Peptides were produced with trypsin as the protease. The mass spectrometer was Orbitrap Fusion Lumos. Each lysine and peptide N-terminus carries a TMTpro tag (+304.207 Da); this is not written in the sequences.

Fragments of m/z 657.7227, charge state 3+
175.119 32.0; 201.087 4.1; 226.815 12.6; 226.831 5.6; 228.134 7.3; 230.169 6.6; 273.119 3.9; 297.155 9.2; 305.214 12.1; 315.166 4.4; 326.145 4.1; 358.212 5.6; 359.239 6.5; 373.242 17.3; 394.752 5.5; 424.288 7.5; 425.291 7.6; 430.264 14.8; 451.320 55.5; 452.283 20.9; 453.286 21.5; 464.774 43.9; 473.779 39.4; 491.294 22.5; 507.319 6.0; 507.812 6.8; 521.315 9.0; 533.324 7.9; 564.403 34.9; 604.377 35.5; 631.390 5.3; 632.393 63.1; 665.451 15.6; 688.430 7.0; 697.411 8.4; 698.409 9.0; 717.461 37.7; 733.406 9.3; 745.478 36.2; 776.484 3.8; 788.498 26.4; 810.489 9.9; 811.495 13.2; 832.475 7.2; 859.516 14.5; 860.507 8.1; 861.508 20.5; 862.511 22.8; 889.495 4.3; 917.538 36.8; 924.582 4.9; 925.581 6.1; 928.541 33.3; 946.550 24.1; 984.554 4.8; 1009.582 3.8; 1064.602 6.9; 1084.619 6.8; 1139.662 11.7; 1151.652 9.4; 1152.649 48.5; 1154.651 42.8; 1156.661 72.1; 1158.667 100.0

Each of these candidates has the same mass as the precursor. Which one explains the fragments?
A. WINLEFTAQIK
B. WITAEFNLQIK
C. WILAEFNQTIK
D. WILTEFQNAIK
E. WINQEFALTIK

WILAEFNQTIK, candidate C.

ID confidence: 0.99
What each peak is: 305.214 (tag ion), 451.320 (y1+), 491.294 (b1+), 564.403 (y2+), 604.377 (b2+), 665.451 (y3+), 717.461 (b3+), 776.484 (y4-NH3+), 788.498 (b4+), 917.538 (b5+), 1064.602 (b6+)